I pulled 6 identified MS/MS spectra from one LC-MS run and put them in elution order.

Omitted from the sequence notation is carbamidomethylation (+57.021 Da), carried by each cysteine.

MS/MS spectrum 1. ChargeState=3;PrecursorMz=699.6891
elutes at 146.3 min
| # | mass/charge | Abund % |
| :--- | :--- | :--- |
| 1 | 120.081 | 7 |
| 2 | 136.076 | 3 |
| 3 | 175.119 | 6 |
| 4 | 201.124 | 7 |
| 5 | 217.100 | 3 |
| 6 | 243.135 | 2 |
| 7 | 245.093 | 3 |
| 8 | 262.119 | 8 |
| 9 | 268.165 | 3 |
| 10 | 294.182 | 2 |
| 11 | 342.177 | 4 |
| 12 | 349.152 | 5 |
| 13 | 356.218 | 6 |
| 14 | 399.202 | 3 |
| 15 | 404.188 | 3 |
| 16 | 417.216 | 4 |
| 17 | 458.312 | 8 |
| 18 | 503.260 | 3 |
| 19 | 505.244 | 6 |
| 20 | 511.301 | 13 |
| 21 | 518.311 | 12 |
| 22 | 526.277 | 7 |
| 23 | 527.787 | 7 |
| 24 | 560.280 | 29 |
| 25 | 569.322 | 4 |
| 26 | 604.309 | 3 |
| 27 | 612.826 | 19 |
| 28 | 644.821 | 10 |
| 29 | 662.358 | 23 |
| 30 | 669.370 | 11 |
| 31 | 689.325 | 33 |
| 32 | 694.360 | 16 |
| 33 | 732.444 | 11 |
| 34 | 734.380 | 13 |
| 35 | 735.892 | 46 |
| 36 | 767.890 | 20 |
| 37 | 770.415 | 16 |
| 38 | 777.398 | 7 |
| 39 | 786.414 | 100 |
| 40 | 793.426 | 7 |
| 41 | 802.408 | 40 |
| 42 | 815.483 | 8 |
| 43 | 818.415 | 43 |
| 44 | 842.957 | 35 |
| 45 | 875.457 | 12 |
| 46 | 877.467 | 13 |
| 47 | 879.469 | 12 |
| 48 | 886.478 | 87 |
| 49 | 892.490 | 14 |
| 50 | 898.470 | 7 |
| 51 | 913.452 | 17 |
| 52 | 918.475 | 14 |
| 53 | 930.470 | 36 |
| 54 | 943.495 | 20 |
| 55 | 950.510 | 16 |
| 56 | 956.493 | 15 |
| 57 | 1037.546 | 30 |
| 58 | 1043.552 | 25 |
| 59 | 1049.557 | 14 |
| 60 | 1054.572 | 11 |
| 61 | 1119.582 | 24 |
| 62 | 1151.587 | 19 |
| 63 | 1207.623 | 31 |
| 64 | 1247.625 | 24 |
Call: FNSLTFVSM[Oxidation]PELTAPDRR
Assignment confidence: highly likely, 90%
Molecular formula: C92H145N25O29S
Neutral mass: 2096.045 Da
Annotation:
786.414	y(14)-CH4SO++
886.478	y(16)-CH4SO++
735.892	y(13)-CH4SO++
818.415	y(14)++
1037.546	y(9)-NH3
662.358	y(12)-CH4SO++
767.890	y(13)++
612.826	y(11)-CH4SO++
694.360	y(12)++
918.475	y(16)++
1054.572	y(9)
644.821	y(11)++
262.119	b(2)
527.787	y(9)++
526.277	y(4)-NH3
120.081	imm F
175.119	y(1)
349.152	b(3)
245.093	b(2)-NH3

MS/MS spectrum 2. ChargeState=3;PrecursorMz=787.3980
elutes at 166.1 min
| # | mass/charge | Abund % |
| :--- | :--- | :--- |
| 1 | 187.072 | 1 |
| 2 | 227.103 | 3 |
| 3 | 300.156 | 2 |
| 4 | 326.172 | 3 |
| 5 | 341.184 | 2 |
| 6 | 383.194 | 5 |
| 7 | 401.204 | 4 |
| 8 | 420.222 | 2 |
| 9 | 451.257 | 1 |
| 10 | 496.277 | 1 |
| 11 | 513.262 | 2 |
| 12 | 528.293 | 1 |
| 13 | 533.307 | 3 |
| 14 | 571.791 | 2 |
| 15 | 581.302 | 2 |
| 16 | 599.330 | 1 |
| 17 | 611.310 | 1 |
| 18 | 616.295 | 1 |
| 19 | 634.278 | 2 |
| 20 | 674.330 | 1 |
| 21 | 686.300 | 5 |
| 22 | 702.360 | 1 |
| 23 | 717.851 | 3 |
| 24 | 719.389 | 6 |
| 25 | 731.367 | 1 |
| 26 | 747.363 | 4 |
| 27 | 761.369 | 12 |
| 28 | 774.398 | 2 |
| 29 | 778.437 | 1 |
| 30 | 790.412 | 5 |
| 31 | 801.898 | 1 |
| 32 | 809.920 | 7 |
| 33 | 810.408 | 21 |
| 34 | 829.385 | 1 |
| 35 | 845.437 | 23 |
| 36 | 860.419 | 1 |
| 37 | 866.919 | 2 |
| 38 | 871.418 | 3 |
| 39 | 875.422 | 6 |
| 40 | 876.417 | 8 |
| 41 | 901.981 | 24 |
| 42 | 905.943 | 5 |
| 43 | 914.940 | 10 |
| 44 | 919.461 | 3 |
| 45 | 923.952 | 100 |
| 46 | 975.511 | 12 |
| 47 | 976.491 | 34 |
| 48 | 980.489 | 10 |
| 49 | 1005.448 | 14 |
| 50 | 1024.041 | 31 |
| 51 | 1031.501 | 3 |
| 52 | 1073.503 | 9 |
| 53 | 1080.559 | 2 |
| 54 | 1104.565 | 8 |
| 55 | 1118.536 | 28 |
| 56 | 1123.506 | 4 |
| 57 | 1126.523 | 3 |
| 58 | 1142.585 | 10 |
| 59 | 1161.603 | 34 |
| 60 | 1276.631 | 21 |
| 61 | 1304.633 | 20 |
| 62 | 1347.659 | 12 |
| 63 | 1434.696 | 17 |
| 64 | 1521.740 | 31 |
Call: GEITLPEVSSADGKGEAWLTGSR
Assignment confidence: almost certain, 99%
Molecular formula: C101H162N28O37
Neutral mass: 2359.172 Da
Annotation:
923.952	y(18)++
976.491	y(9)
1161.603	y(11)
1521.740	y(15)
1276.631	y(12)
1434.696	y(14)
1347.659	y(13)
761.369	y(15)++
980.489	y(19)++
914.940	y(18)-H2O++
1104.565	y(10)
719.389	y(6)
875.422	y(17)++
383.194	b(4)-H2O
905.943	b(18)-NH3++
790.412	y(7)
401.204	b(4)
227.103	int. PE
919.461	y(8)
533.307	y(5)
326.172	int. PEV
717.851	y(14)++
300.156	b(3)
581.302	y(11)++
866.919	y(17)-NH3++
420.222	y(4)
187.072	b(2)
674.330	y(13)++
496.277	b(5)-H2O
702.360	y(6)-NH3
801.898	y(16)-H2O++

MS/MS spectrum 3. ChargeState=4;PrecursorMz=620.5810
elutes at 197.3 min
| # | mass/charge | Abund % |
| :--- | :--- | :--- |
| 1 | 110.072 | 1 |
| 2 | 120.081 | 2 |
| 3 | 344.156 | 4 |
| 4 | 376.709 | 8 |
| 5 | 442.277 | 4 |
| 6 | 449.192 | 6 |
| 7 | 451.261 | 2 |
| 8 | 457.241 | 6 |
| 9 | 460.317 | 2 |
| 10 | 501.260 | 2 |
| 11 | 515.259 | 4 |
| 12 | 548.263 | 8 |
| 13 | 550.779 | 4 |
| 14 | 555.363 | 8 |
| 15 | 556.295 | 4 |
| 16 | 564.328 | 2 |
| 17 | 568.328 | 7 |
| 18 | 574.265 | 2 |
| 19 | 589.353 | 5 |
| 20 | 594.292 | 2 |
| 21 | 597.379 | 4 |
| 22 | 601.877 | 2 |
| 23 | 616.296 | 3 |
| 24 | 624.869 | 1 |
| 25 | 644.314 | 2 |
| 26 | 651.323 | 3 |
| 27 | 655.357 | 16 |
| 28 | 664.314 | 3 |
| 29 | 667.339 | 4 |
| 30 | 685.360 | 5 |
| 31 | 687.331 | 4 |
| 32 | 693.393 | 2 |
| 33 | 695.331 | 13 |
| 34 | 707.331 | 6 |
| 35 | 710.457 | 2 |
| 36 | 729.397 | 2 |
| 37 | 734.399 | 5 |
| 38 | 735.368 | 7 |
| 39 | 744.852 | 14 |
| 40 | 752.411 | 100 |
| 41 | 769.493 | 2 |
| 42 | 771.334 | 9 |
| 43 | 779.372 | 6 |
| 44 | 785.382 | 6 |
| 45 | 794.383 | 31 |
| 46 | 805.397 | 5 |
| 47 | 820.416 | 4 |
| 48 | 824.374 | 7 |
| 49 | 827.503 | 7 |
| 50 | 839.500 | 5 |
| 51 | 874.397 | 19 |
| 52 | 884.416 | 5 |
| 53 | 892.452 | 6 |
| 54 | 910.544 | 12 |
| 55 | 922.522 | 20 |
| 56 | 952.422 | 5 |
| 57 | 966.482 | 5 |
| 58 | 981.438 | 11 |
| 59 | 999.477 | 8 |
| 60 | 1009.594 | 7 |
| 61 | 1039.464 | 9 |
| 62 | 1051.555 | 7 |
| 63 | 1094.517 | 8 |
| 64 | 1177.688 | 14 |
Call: DSPQTHSLDLHAPAVAELHSLLK
Assignment confidence: highly likely, 90%
Molecular formula: C109H175N31O35
Neutral mass: 2478.295 Da
Annotation:
1177.688	y(11)
910.544	y(8)
981.438	b(9)
1094.517	b(10)
1009.594	y(9)
785.382	b(15)++
839.500	y(7)
589.353	y(11)++
597.379	y(5)
616.296	b(11)++
460.317	y(4)
710.457	y(6)
693.393	y(13)++
110.072	imm H
624.869	y(12)++

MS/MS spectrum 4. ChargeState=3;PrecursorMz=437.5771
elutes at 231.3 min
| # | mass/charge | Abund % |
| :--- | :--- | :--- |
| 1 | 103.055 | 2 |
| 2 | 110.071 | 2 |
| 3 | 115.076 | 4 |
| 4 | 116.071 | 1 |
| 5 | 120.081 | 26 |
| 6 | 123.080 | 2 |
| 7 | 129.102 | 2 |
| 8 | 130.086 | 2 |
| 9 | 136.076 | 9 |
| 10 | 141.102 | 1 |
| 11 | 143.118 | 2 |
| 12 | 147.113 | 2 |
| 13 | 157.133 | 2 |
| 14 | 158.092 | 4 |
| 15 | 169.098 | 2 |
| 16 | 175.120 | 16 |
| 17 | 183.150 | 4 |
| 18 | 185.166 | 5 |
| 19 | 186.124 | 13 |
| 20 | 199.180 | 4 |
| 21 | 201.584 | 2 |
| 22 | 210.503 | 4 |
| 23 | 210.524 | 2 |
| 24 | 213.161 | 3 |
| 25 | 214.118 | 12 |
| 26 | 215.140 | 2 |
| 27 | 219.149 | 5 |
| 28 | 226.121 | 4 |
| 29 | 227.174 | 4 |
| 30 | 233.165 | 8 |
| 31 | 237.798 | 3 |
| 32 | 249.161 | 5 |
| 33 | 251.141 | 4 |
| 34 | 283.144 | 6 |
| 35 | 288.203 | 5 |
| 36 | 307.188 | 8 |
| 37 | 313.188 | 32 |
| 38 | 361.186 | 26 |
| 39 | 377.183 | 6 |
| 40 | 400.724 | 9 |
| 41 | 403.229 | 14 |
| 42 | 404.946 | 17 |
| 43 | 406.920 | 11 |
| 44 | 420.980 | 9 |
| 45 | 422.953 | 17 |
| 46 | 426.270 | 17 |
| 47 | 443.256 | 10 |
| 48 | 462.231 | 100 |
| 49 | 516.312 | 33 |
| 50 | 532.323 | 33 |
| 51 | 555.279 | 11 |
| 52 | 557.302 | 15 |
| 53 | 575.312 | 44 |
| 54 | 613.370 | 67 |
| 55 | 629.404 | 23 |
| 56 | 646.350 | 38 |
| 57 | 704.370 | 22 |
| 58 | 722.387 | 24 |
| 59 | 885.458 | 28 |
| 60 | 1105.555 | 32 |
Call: NVVLYFLTGER
Assignment confidence: almost certain, 99%
Molecular formula: C61H95N15O17
Neutral mass: 1309.709 Da
Annotation:
462.231	y(4)
575.312	y(5)
313.188	b(3)
885.458	y(7)
120.081	imm F
361.186	y(3)
722.387	y(6)
704.370	y(6)-H2O
426.270	b(4)
175.120	y(1)
557.302	y(5)-H2O
186.124	a(2)
214.118	b(2)
136.076	imm Y
185.166	int. VL-CO
158.092	y(1)-NH3
213.161	int. VL
215.140	int. LT

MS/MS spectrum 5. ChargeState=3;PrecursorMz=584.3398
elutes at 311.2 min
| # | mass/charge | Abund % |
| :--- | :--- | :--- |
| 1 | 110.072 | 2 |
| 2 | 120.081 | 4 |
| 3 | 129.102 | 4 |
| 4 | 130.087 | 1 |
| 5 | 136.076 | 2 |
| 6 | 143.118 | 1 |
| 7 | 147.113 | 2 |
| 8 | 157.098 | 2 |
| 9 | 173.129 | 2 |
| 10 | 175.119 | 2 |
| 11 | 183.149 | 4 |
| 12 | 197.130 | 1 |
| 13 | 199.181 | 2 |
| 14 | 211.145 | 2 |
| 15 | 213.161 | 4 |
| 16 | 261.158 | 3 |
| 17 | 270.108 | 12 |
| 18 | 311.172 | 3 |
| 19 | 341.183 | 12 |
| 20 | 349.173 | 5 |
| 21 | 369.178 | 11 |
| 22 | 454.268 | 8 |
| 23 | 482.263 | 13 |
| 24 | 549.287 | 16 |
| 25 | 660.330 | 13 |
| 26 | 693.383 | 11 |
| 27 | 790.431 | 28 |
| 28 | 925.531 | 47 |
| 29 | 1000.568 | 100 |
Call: GVLPGDVLPLLQSISDK
Assignment confidence: highly likely, 90%
Molecular formula: C79H135N19O25
Neutral mass: 1749.998 Da
Annotation:
1000.568	y(9)
790.431	y(7)
549.287	y(5)
482.263	int. PGDVL
270.108	int. PGD
369.178	int. PGDV
349.173	y(3)
213.161	int. VL
129.102	a(2)
183.149	int. LP-CO
211.145	int. LP
147.113	y(1)
157.098	b(2)
130.087	y(1)-NH3

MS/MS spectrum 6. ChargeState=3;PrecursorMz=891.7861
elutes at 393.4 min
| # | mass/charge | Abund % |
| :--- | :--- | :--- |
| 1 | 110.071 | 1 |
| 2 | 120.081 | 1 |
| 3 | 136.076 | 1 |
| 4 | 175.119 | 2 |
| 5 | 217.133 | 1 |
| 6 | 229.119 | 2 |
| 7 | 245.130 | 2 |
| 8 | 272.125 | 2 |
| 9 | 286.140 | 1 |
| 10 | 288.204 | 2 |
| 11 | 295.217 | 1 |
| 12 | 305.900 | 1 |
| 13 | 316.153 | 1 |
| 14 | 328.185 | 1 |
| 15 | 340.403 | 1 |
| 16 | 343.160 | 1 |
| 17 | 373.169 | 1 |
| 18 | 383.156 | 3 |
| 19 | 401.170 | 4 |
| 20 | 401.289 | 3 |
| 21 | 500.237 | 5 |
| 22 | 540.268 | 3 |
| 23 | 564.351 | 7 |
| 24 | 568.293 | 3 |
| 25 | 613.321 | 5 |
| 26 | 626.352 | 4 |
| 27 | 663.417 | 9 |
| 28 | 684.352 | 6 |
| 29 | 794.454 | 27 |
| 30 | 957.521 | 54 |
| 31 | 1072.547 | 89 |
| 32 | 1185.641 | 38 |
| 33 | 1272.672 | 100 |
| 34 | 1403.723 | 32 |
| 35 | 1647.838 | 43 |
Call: GDVEVLAINDPFMSLDYMVYLLR
Assignment confidence: almost certain, 99%
Molecular formula: C122H189N27O36S2
Neutral mass: 2672.336 Da
Annotation:
1272.672	y(10)
1072.547	y(8)
957.521	y(7)
1647.838	y(13)
1185.641	y(9)
1403.723	y(11)
794.454	y(6)
663.417	y(5)
564.351	y(4)
684.352	b(7)
500.237	b(5)
613.321	b(6)
401.170	b(4)
401.289	y(3)
383.156	b(4)-H2O
229.119	int. VE
175.119	y(1)
288.204	y(2)
245.130	int. PF
272.125	b(3)
343.160	int. IND
328.185	int. VEV
217.133	int. PF-CO
136.076	imm Y
316.153	int. SLD
120.081	imm F

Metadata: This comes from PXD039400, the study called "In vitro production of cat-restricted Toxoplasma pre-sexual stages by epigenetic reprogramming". Species in the dataset: Homo sapiens and Toxoplasma gondii RH. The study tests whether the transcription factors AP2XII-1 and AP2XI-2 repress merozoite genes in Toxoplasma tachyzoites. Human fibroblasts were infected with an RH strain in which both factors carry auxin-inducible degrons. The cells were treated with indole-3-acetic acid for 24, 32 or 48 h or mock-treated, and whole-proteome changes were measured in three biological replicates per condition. Sample details: strain: RH AP2XII-1 mAID / AP2XI-2 mAID; material: infected human foreskin fibroblast cells; genotype: AP2XII-1 and AP2XI-2 conditional double knockdown (auxin-inducible degron); treatment: indole-3-acetic acid (AP2 depletion); time: 48 h; medium: DMEM with 10% fetal bovine serum. Enzyme used for proteolysis: trypsin. MS/MS acquired on Q Exactive HF.